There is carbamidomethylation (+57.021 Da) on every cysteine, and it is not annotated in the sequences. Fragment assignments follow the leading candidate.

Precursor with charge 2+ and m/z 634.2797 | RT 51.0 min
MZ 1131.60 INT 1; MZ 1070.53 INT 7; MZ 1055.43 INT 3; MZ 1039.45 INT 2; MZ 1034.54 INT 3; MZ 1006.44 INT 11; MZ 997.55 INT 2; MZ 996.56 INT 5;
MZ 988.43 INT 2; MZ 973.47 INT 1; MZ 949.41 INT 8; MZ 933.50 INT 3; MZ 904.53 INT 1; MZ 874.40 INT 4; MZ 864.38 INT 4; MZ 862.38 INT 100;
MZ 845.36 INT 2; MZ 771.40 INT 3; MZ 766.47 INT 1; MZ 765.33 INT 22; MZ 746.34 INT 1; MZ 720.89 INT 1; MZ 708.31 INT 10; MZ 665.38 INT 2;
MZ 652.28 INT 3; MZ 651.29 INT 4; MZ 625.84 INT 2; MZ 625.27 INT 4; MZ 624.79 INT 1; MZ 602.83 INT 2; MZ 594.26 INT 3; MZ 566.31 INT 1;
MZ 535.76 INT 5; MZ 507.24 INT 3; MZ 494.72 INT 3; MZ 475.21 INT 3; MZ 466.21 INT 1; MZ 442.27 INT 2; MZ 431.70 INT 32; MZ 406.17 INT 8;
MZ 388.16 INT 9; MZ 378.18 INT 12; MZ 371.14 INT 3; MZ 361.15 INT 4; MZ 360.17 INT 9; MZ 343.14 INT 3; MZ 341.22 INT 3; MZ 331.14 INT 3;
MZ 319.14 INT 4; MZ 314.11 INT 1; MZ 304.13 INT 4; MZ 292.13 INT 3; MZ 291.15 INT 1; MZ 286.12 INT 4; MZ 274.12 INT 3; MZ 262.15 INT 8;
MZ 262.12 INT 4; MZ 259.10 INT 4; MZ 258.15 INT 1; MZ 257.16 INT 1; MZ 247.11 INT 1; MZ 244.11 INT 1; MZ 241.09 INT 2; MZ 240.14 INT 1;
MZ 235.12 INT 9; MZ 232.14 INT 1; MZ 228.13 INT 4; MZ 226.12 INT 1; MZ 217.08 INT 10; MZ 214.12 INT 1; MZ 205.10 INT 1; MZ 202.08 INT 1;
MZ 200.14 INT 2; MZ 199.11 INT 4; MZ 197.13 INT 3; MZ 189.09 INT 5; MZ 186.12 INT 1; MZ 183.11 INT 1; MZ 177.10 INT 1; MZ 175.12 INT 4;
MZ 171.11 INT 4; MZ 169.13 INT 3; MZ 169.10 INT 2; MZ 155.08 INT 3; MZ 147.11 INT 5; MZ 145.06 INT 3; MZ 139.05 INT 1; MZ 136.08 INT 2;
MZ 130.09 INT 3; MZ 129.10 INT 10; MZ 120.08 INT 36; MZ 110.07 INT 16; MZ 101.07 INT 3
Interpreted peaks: 862.38 [y(10)], 120.08 [imm(F)], 431.70 [y(10)^2], 765.33 [y(9)], 378.18 [a(5)], 1006.44 [y(12)], 708.31 [y(8)], 388.16 [b(5)-18], 262.15 [y(2)], 406.17 [b(5)], 949.41 [y(11)], 625.27 [precursor-18^2], 262.12 [b(3)], 175.12 [y(1)], 651.29 [y(7)], 259.10 [int. GGGS], 319.14 [b(4)], 155.08 [int. PG], 145.06 [int. GS], 475.21 [y(11)^2], 292.13 [int. FGS], 594.26 [y(6)], 274.12 [int. FGS-18], 507.24 [y(5)], 494.72 [y(12)-18^2], 845.36 [y(10)-17], 988.43 [y(12)-18], 205.10 [int. GF], 202.08 [int. GGS], 466.21 [y(11)-18^2], 177.10 [int. GF-28], 291.15 [a(4)], 244.11 [b(3)-18]
Rank 1: GGFGSPGGGSGGMSR [99%]
Elemental formula: C50H78N18O19S
Calculated monoisotopic mass: 1266.5411 Da
Matched intensity: 62%
Cleavages seen: 10 of 14
Protein: Transcription elongation factor SPT5 (SUPT5H, O00267)
Neutral mass: 1266.545 Da

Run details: This one is from Homo sapiens. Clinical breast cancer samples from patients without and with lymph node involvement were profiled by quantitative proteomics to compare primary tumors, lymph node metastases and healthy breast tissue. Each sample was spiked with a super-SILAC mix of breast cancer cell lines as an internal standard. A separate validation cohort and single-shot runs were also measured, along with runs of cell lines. Sample details: strain: MCF7; material: cell line. Digestion enzyme: trypsin. Fragmentation used: HCD.